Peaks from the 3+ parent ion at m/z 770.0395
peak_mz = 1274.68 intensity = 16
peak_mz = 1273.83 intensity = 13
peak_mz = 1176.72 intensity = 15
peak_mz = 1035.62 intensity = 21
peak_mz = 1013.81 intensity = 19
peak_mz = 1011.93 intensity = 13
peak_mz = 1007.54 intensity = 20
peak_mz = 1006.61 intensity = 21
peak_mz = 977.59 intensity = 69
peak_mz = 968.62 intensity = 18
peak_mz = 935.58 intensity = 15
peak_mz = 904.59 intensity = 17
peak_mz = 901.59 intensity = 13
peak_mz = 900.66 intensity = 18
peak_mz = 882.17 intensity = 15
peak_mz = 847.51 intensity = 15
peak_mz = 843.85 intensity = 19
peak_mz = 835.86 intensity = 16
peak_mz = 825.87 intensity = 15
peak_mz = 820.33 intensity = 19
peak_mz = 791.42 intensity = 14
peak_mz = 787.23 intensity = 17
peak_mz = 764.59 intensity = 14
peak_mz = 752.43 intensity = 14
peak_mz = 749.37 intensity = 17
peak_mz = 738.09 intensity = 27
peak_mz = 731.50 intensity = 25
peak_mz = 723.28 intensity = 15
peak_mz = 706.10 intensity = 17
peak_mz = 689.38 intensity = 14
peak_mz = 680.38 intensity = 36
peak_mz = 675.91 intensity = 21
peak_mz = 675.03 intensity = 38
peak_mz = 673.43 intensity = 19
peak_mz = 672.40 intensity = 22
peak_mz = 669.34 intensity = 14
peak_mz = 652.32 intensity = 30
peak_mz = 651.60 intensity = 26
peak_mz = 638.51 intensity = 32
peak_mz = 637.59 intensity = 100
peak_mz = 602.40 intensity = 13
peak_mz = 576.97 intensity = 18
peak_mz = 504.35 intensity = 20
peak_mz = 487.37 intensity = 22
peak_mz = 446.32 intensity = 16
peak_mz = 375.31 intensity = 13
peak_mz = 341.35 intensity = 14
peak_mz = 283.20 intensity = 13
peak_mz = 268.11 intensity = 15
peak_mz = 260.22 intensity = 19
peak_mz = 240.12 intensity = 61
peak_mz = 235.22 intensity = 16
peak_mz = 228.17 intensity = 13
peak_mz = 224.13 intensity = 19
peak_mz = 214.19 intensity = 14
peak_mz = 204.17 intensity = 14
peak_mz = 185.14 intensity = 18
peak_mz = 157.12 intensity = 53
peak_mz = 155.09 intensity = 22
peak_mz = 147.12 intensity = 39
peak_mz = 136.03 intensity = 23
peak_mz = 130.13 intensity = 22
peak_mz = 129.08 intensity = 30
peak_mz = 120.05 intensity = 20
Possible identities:
1) STS[+79.9663]PGKYPHPGLADFADNLIK - weak
2) S[+79.9663]TSPGKYPHPGLADFADNLIK - very weak
3) ST[+79.9663]SPGKYPHPGLADFADNLIK - very weak
4) STSPGKY[+79.9663]PHPGLADFADNLIK - very weak
Precursor neutral mass: 2307.097 Da
Peaks accounted for (top candidate): 637.59 is y12++; 147.12 is y1; 675.03 is y19-H3PO4+++; 136.03 is imm(Y); 487.37 is y4; 1035.62 is b9; 1006.61 is y9; 120.05 is imm(F); 673.43 is y6; 260.22 is y2; 706.10 is y13++; 835.86 is y15++; 935.58 is y8; 1176.72 is y11; 1273.83 is y12; 602.40 is y5

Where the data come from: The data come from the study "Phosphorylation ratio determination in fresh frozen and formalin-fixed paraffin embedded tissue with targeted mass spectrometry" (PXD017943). Taxon: Homo sapiens. The sample: material: fresh frozen brain tissue; clinical group: normal brain. Instrument: Orbitrap Fusion Lumos. MS2 resolution: low (0.5 m/z tolerance).